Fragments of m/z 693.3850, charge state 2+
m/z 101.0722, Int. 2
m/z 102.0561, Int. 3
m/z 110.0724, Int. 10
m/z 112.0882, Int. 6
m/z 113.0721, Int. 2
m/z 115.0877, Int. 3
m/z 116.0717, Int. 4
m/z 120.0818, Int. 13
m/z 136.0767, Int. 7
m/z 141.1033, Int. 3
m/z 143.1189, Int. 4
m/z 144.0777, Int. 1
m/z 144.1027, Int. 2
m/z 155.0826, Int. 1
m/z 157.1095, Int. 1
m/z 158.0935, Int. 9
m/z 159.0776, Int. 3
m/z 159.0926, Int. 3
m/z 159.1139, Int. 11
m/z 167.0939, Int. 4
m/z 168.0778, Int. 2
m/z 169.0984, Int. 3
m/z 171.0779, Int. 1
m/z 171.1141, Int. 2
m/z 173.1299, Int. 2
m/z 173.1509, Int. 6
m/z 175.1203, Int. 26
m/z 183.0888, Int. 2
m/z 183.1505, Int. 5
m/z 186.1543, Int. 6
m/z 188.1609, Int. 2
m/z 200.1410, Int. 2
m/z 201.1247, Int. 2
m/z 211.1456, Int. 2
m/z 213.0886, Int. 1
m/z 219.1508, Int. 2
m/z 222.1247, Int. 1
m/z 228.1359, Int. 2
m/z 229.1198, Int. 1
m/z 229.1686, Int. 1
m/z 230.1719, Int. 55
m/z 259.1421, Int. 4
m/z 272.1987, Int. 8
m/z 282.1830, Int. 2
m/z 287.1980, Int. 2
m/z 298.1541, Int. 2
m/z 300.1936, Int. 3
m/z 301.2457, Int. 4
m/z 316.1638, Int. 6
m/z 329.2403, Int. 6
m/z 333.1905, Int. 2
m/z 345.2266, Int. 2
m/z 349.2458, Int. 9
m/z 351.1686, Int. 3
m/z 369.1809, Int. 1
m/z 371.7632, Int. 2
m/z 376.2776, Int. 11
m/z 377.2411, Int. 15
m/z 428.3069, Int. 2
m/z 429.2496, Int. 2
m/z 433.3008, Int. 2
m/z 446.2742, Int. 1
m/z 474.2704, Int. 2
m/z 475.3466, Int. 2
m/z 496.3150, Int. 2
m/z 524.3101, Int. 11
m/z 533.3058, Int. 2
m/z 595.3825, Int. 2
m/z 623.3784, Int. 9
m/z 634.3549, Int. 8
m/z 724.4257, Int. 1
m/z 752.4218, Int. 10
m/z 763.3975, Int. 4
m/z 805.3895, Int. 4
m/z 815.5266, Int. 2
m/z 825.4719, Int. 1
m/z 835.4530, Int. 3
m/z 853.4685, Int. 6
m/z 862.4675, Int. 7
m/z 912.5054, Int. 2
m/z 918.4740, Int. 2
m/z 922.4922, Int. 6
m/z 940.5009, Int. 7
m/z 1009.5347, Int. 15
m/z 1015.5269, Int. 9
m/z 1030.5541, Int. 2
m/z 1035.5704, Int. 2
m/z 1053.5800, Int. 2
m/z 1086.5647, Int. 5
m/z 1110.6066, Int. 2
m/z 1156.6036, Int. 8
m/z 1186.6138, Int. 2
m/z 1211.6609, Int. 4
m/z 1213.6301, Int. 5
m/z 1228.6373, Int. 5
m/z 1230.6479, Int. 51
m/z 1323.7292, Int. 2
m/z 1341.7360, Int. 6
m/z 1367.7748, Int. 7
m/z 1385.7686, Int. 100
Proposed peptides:
1. [TMT6plex]-FFVETSLGTR [firm, 99%]
Modified residues: a TMT 6/10/11-plex tag on the N-terminus | Error: +0.1 ppm | Explained intensity: 57% | Bond coverage: 9 of 9 | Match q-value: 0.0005
Ion assignments:
1385.7686  precursor
230.1719  intact tag
175.1203  y1
1009.5347  y9
377.2411  b1
120.0818  imm(F)
524.3101  b2
752.4218  b4
158.0935  y1-17
349.2458  a1
623.3784  b3
634.3549  y6
862.4675  y8
940.5009  b6
316.1638  y3-17
853.4685  b5
112.0882  imm(R-17)
922.4922  b6-18
763.3975  y7
1211.6609  b9
259.1421  y2-17
102.0561  imm(E)
835.4530  b5-18
496.3150  a2
333.1905  y3
1110.6066  b8
533.3058  y5
912.5054  a6
1035.5704  b7-18
429.2496  y4-17
595.3825  a3
1053.5800  b7
446.2742  y4
157.1095  y1-18
825.4719  a5
724.4257  a4

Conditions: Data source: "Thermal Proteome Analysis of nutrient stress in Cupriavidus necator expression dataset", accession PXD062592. Taxonomy: Cupriavidus necator H16. Sample conditions: strain: H16; material: cells. The protease used was trypsin. Which instrument? Q Exactive. The peak lists were processed by MaxQuant, which moves fragments of known charge to their 1+ m/z.